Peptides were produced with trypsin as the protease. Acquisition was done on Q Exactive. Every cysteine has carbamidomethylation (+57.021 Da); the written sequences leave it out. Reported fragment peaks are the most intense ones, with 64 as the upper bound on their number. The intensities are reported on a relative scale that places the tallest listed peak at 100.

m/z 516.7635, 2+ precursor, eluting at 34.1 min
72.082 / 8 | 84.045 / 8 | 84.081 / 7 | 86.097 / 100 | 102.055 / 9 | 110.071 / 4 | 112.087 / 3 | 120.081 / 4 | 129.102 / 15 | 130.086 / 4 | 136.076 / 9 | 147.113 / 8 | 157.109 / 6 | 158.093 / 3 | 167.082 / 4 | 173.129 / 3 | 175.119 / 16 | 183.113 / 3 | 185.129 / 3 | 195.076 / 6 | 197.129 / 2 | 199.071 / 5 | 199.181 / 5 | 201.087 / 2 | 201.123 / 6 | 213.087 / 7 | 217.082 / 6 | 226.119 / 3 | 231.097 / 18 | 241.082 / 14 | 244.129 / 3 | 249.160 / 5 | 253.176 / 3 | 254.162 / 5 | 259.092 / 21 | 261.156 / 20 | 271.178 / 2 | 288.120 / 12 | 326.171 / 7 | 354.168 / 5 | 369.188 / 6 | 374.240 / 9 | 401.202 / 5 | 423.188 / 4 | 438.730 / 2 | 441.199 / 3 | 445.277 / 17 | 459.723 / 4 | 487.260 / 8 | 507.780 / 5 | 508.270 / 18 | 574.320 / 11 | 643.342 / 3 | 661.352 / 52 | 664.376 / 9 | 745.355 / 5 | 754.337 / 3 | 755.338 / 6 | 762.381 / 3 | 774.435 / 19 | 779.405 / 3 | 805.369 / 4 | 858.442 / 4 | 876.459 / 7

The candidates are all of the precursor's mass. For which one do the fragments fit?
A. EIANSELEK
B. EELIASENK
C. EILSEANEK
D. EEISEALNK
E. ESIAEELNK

Option: D; peptide: EEISEALNK. Matched fragment ions of the b and y series: 1 for A, 6 for B, 2 for C, 8 for D and 5 for E.

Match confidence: 99%
Matched peaks: 147.113 y1 | 261.156 y2 | 374.240 y3 | 445.277 y4 | 574.320 y5 | 661.352 y6 | 774.435 y7 | 259.092 b2 | 129.102 y1-18 | 130.086 y1-17 | 244.129 y2-17 | 643.342 y6-18 | 241.082 b2-18 | 354.168 b3-18 | 441.199 b4-18 | 102.055 a1 | 231.097 a2 | 173.129 internal-IS-28 | 183.113 internal-IS-18 | 185.129 internal-AL | 199.071 internal-SE-18 | 201.087 internal-EA | 201.123 internal-IS | 217.082 internal-SE | 288.120 internal-SEA | 401.202 internal-ISEA | 84.045 Imm-E-18 | 84.081 Imm-K-17 | 86.097 Imm-L/I